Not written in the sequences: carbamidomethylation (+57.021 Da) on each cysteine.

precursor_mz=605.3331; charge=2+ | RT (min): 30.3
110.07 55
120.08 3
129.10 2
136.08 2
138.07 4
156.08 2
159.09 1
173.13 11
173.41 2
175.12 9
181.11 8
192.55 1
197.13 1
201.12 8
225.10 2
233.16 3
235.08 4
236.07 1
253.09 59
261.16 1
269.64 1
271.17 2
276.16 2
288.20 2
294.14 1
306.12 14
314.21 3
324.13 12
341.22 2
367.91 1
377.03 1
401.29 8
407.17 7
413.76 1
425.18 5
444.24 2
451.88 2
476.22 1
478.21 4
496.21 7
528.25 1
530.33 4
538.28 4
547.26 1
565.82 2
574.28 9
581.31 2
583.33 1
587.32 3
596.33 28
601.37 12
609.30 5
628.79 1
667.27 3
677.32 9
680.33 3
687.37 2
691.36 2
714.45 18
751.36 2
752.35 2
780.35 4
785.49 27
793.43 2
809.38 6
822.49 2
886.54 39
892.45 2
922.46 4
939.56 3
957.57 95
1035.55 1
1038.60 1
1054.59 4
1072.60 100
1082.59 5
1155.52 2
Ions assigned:
175.12: y1 +R
288.20: y2 +I
401.29: y3 +L
530.33: y4 +E
601.37: y5 +A
714.45: y6 +L
785.49: y7 +A
886.54: y8 +T
957.57: y9 +A
1072.60: y10 +D
253.09: b2 +HD
324.13: b3 +A
425.18: b4 +T
496.21: b5 +A
609.30: b6 +L
680.33: b7 +A
809.38: b8 +E
922.46: b9 +L
1035.55: b10 +I
271.17: y2-NH3
939.56: y9-H2O
1054.59: y10-H2O
235.08: b2-H2O
306.12: b3-H2O
407.17: b4-H2O
478.21: b5-H2O
225.10: a2
596.33: prec-H2O++
110.07: Imm-H
First choice: HDATALAELIR [0.99]
Theoretical neutral mass: 1208.6513 Da
Error: +0.3 ppm
Intensity explained: 80%
Cleavages seen: 10 of 10
Source protein: 6-aminohexanoate-cyclic-dimer hydrolase (nylA1, A0A0D8FVF4)
Protein positions: 7-17
Protein's organism: Ferrimicrobium acidiphilum

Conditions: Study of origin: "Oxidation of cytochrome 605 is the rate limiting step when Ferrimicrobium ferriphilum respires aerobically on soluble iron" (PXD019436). Source organism: Ferrimicrobium acidiphilum DSM 19497. Sample conditions: strain: DSM 19497; material: cells. The protease used was trypsin. Tandem mass spectra were obtained on Orbitrap Fusion by means of HCD fragmentation.